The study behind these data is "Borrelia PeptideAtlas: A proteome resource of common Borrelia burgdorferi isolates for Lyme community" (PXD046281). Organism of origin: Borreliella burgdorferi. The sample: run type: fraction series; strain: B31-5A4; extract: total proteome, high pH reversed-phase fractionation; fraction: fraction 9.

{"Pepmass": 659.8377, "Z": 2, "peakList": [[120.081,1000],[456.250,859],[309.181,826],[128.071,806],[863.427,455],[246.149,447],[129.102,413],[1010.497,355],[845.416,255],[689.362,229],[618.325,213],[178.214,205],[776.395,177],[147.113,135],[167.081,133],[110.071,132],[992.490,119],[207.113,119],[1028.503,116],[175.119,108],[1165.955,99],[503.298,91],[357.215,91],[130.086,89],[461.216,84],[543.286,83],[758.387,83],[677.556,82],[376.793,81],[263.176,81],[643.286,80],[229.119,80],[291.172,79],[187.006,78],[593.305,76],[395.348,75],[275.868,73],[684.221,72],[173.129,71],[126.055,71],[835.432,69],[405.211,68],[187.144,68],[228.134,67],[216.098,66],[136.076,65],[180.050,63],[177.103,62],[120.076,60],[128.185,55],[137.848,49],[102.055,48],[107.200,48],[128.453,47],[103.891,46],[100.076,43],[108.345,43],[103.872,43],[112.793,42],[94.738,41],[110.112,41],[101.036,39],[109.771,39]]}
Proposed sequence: unknown